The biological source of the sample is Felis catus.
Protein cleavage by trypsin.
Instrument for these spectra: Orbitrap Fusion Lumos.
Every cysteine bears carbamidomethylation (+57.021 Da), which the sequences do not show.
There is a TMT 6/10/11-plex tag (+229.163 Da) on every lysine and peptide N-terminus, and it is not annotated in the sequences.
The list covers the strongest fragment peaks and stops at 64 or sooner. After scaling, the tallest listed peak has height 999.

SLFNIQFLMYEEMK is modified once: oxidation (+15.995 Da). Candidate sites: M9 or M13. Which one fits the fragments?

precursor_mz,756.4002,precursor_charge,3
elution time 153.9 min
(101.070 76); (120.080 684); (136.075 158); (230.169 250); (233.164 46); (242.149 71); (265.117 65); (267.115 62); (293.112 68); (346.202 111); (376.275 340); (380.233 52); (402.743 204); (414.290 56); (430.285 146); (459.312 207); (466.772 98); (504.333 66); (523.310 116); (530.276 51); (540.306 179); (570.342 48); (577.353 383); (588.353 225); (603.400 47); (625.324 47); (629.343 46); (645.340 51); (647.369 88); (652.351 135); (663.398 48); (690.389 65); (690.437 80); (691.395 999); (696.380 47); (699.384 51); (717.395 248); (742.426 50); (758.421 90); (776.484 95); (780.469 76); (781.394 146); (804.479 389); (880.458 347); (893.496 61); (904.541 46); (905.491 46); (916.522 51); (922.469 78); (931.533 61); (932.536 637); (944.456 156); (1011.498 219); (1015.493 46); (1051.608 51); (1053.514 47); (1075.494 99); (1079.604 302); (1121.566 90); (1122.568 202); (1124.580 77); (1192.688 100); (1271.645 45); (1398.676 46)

y3 at 652.351, y4 at 781.394 and y5 at 944.456 can be explained by M13 but not by M9. The residue carrying it is M13: SLFNIQFLMYEEM[Oxidation]K.

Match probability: 99%
Fragment assignments: 376.275 = y1, 523.310 = y2, 652.351 = y3, 781.394 = y4, 944.456 = y5, 1075.494 = y6, 430.285 = b2, 577.353 = b3, 691.395 = b4, 804.479 = b5, 932.536 = b6, 1079.604 = b7, 1192.688 = b8, 459.312 = y2-CH4SO, 588.353 = y3-CH4SO, 717.395 = y4-CH4SO, 880.458 = y5-CH4SO, 1011.498 = y6-CH4SO, 1124.580 = y7-CH4SO, 1271.645 = y8-CH4SO, 663.398 = a4, 776.484 = a5, 904.541 = a6, 1051.608 = a7, 242.149 = int. IQ, 265.117 = int. YE-CO, 293.112 = int. YE, 101.070 = immonium Q, 120.080 = immonium F, 136.075 = immonium Y, 230.169 = cleaved tag